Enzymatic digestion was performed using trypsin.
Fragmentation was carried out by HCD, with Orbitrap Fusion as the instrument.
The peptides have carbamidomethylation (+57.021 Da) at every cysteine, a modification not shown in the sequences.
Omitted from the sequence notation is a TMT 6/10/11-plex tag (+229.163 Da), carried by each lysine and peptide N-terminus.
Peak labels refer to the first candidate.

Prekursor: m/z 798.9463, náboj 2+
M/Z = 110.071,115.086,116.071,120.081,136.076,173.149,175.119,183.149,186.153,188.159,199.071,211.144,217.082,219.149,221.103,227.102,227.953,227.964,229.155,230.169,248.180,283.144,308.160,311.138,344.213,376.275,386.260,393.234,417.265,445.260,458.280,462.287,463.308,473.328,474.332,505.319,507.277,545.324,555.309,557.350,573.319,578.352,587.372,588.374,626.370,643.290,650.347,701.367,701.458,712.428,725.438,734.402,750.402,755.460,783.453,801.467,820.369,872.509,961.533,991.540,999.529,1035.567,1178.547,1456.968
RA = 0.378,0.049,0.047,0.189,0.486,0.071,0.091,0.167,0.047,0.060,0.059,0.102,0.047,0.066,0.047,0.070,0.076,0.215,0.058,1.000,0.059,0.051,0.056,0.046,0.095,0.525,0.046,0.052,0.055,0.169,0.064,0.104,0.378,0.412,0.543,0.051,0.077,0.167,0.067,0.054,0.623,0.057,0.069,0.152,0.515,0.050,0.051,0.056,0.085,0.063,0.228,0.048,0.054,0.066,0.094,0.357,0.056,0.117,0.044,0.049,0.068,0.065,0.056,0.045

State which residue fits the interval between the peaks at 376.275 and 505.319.
The match is glutamate (E): gap 129.044, residue mass 129.043.

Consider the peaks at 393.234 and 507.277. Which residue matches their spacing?
Delta = 114.043; match: asparagine (N) (residue mass 114.043).

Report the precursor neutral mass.
Evaluating 2 × (m/z − 1.00728) gives 1595.878 Da.

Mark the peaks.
{"376.28": "y1 +K", "505.32": "y2 +E", "750.40": "y4 +NM", "991.54": "y6 +QL", "393.23": "b1 +Y", "507.28": "b2 +N", "734.40": "b4 +VQ", "961.53": "b6 +LN", "578.35": "a3", "136.08": "imm(Y)", "230.17": "cleaved tag"}

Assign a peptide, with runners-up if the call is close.
YNVQLNMEK
Match confidence: 99%

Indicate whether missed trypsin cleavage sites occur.
None.

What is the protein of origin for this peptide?
PIH1 domain-containing protein 1 (Pih1D1, Q9VK57), residues 165 to 173.

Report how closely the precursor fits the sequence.
The calculated m/z is 798.9446, so the error is +2.1 ppm.

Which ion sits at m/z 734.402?
m/z 734.402: b4, the first 4 residues (YNVQ), charge 1+.